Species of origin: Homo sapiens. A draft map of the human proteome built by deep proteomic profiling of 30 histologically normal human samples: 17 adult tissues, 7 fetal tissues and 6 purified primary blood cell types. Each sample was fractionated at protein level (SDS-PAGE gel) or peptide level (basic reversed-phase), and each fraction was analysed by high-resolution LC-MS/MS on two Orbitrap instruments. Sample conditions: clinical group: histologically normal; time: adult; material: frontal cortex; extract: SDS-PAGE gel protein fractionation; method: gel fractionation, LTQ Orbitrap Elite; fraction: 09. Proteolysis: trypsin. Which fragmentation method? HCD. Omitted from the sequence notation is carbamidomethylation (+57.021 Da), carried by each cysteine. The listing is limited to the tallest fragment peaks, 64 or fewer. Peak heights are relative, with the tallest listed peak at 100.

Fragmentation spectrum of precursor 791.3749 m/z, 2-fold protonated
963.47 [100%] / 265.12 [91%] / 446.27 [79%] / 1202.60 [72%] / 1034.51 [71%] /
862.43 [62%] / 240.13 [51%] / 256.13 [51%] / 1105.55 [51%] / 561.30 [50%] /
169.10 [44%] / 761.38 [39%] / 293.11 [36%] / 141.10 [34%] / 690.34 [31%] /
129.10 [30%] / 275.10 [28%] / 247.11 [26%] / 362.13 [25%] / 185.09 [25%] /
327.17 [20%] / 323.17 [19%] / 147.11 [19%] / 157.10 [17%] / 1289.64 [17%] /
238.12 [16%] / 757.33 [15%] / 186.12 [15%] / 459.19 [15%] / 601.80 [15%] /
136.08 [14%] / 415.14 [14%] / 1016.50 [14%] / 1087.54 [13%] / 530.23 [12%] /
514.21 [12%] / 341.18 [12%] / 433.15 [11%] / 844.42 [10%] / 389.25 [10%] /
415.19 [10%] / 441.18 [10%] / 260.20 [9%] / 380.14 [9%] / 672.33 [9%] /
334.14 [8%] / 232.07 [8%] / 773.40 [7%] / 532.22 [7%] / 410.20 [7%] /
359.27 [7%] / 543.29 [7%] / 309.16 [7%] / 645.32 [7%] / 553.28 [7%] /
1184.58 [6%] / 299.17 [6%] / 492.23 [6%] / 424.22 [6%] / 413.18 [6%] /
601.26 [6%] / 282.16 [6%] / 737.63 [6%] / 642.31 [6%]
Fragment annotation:
| m/z | ion |
|---|---|
| 147.11 | y(1) +K |
| 389.25 | y(4) +GGK |
| 446.27 | y(5) +G |
| 561.30 | y(6) +N[Deamidated] |
| 690.34 | y(7) +E |
| 761.38 | y(8) +A |
| 862.43 | y(9) +T |
| 963.47 | y(10) +T |
| 1034.51 | y(11) +A |
| 1105.55 | y(12) +A |
| 553.28 | y(12)²⁺ |
| 1202.60 | y(13) +P |
| 601.80 | y(13)²⁺ |
| 1289.64 | y(14) +S |
| 645.32 | y(14)²⁺ |
| 293.11 | b(2) +EY |
| 380.14 | b(3) +S |
| 129.10 | y(1)-H2O |
| 672.33 | y(7)-H2O |
| 844.42 | y(9)-H2O |
| 1016.50 | y(11)-H2O |
| 1087.54 | y(12)-H2O |
| 275.10 | b(2)-H2O |
| 362.13 | b(3)-H2O |
| 459.19 | b(4)-H2O |
| 530.23 | b(5)-H2O |
| 601.26 | b(6)-H2O |
| 265.12 | a(2) |
| 141.10 | internal-PA-CO |
| 157.10 | internal-SP-CO |
| 169.10 | internal-PA |
| 185.09 | internal-SP |
| 186.12 | internal-GK |
| 238.12 | internal-SPA-H2O |
| 240.13 | internal-PAA |
| 256.13 | internal-SPA |
| 327.17 | internal-SPAA |
| 341.18 | internal-PAAT |
| 136.08 | immonium Y |
Likeliest peptide: EYSPAATTAEN[Deamidated]GGGKK - 99%
Elemental formula: C66H104N18O27
Calculated mass: 1580.7318 Da
Precursor error: +2.2 ppm
Neutral mass: 1580.735 Da
Residues the ladder does not order: E1-Y2, G13-K15